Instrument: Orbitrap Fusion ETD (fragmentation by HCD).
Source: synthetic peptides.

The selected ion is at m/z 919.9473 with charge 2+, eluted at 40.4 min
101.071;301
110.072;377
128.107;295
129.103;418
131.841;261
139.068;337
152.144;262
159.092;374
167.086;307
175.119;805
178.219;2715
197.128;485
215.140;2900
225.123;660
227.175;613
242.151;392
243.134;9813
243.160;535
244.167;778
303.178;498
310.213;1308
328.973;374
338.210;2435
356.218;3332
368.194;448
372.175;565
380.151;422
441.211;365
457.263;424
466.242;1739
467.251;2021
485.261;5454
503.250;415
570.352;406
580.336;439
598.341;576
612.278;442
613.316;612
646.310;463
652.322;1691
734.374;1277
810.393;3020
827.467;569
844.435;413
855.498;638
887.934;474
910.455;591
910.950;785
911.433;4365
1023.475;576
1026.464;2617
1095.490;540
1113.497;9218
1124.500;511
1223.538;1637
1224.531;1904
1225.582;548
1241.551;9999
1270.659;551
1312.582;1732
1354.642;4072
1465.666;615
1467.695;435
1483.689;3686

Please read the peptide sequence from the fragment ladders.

Precursor m/z 919.9473, charge 2+, neutral mass 1837.880 Da.

Stepping through the y ions from the C-terminus, beginning from water plus a proton (19.018):
y1 175.119: +156.101 = R
y2 303.178: +128.059 = Q
y3 466.242: +163.064 = Y
y4 652.322: +186.080 = W
y6 810.393: +158.071 = a gap that fits A + S, or G + T (order open)
y7 911.433: +101.040 = T
y8 1026.464: +115.031 = D
y9 1113.497: +87.033 = S
y10 1241.551: +128.054 = Q
y11 1354.642: +113.091 = L/I
y12 1483.689: +129.047 = E
From: last y ion; to: whole peptide (MH+); difference: 355.20 = a stretch that the mass alone does not identify

b series, N-terminal residue first, counted from a proton (1.007):
b2 243.134: +242.127 = a gap that fits E + L/I, or K + N (order open)
b3 356.218: +113.084 = L/I
b4 485.261: +129.043 = E
b5 598.341: +113.080 = L/I

From these steps alone: (242.127 Da)LELQSDT(158.071 Da)WYQR. L = Leu or Ile.

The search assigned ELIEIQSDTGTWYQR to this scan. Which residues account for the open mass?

- EL: calculated 242.127, observed 242.127
- GT: calculated 158.069, observed 158.071
Peptide mass: 1837.885 Da (calculated).

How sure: very high
Annotated peaks:
175.119 → y1
303.178 → y2
466.242 → y3
652.322 → y4
810.393 → y6
911.433 → y7
1026.464 → y8
1113.497 → y9
1241.551 → y10
1354.642 → y11
1483.689 → y12
243.134 → b2
356.218 → b3
485.261 → b4
598.341 → b5
1095.490 → y9-H2O
1223.538 → y10-H2O
1224.531 → y10-NH3
612.278 → y10-H2O 2+
1465.666 → y12-H2O
225.123 → b2-H2O
338.210 → b3-H2O
467.251 → b4-H2O
580.336 → b5-H2O
910.455 → b8-H2O
215.140 → a2
457.263 → a4
570.352 → a5
910.950 → p-H2O 2+
227.175 → int. LI
242.151 → int. IQ
101.071 → imm Q
159.092 → imm W